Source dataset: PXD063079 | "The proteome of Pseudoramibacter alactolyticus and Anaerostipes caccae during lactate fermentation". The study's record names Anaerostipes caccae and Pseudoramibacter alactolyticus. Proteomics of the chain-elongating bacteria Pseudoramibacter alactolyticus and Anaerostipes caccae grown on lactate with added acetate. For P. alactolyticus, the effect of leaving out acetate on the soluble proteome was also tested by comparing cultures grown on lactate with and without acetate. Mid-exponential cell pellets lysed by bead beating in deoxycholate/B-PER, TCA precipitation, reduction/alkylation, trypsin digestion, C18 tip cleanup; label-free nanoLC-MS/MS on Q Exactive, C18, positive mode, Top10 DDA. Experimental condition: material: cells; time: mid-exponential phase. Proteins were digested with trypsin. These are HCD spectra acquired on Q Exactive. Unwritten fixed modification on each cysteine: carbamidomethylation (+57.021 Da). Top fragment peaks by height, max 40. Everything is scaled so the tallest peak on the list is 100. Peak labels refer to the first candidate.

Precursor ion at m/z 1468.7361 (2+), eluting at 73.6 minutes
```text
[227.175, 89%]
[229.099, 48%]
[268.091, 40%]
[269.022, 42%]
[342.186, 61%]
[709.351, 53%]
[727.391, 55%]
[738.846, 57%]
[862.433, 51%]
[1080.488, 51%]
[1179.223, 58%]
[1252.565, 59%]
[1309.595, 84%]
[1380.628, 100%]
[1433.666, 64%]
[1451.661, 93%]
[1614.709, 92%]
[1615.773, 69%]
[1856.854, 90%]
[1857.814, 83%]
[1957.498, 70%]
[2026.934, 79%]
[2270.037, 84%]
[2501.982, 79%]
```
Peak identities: 1080.488 = y_10 | 1252.565 = y_12 | 1309.595 = y_13 | 1380.628 = y_14 | 1451.661 = y_15 | 1614.709 = y_16 | 1856.854 = y_18 | 2026.934 = y_20 | 2270.037 = y_22 | 227.175 = b_2 | 1433.666 = y_15-H2O | 229.099 = internal PM | 342.186 = internal PMI
What it could be:
- ILVPMINEGIEIYAAGTASAEDIDTAMK	90%
PTMs: none; Molecular formula: C128H210N30O44S2; Theoretical neutral mass: 2935.4559 Da; Precursor mass error: +0.6 ppm; Matched intensity: 60%; Source protein: 3-hydroxybutyryl-CoA dehydrogenase (HMP0721_1665, E6MHW0); Protein's organism: Pseudoramibacter alactolyticus; Precursor neutral mass: 2935.458 Da; Residues whose order the peaks leave open: V3-I6, N7-E8, G9-I10, E11-I12, T17-A18, S19-K28